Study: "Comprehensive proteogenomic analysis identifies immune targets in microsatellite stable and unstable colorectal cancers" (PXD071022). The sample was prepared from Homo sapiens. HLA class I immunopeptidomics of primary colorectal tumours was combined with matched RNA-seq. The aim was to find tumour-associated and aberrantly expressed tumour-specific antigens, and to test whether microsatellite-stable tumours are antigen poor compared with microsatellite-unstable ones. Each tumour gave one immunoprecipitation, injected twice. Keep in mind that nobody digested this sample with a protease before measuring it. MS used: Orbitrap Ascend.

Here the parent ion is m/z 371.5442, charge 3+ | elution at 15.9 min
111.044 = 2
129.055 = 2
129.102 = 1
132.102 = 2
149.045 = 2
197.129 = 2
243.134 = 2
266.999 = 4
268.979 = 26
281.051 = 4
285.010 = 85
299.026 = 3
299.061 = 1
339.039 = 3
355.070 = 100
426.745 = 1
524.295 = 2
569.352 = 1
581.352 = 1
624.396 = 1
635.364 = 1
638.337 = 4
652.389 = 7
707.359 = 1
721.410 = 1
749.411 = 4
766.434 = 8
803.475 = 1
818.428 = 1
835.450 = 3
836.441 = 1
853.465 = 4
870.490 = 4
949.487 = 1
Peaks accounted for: y1 (132.102), b6 (581.352), b7 (652.389), b8 (766.434), b9 (853.465), y2-NH3 (243.134), b7-NH3 (635.364), b8-NH3 (749.411), b9-H2O (835.450), b9-NH3 (836.441), a7 (624.396)
Sequence: KPRAGAANSQL
Match confidence: 0.90
Molecular formula: C46H81N17O15
Error: +0.9 ppm
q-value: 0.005
Protein: Protein CUSTOS (CUSTOS, Q96C57)
Location: 45-55
Protein's organism: Homo sapiens
Residues the ladder does not order: K1-A6